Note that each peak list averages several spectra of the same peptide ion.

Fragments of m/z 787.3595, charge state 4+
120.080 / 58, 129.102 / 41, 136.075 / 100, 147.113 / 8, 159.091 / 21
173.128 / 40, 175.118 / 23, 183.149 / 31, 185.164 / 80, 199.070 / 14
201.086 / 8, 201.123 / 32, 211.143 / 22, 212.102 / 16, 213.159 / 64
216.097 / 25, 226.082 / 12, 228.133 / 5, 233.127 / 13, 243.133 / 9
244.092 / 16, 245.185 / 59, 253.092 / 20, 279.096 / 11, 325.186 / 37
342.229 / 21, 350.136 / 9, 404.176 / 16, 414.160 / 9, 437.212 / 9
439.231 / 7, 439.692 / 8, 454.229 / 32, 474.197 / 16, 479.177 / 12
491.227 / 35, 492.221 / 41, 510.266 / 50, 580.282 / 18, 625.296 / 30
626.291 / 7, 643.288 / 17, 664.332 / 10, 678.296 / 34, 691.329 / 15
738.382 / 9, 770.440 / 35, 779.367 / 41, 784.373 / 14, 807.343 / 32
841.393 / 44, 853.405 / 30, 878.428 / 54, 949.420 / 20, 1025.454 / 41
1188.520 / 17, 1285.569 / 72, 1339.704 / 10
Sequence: HDPAAWEAAQSMIPINEPYGDDLDATYR
Probability: 99%
Bond coverage: 15 of 27
Peak identities: [(136.075, "imm(Y)"), (159.091, "imm(W)"), (175.118, "y1"), (253.092, "b2"), (325.186, "int PIN"), (404.176, "b7 2+"), (439.231, "y3"), (439.692, "b8 2+"), (454.229, "int PINE"), (492.221, "b5"), (510.266, "y4"), (625.296, "y5"), (626.291, "int PAAWEA"), (643.288, "y11 2+"), (678.296, "b6"), (738.382, "y6"), (807.343, "b7"), (853.405, "y7"), (949.420, "b9"), (1025.454, "y9"), (1188.520, "y10"), (1285.569, "y11")]

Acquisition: Species: Homo sapiens. Peptide fragmentation: HCD.